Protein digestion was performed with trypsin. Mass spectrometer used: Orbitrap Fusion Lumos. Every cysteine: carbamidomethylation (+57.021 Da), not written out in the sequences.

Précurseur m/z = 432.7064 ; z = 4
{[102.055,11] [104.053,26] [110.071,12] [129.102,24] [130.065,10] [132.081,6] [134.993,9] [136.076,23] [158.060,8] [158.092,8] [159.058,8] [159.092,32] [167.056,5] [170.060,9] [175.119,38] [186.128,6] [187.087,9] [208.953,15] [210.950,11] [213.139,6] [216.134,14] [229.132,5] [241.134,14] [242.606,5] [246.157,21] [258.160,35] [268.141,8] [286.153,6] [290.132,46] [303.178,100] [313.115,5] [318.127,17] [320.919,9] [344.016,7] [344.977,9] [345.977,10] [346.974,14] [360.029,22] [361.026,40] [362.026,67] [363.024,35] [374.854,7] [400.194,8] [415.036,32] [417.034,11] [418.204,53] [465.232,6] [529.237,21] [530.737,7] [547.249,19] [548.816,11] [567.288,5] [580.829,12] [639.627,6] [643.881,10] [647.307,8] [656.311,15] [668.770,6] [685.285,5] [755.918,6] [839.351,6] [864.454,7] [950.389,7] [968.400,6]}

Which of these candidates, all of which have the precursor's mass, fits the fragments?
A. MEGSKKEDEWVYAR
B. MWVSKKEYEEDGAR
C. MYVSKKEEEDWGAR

MWVSKKEYEEDGAR, choice B. b and y ions matched: 2 for A, 9 for B and 3 for C.

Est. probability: 0.99
Marked peaks:
175.12	y(1)
246.16	y(2)
303.18	y(3)
418.20	y(4)
547.25	y(5)
839.35	y(7)
968.40	y(8)
656.31	y(11)(2+)
318.13	b(2)
158.09	y(1)-17
229.13	y(2)-17
286.15	y(3)-17
400.19	y(4)-18
529.24	y(5)-18
950.39	y(8)-18
290.13	a(2)
216.13	internal SK
102.06	immonium E
104.05	immonium M
136.08	immonium Y
159.09	immonium W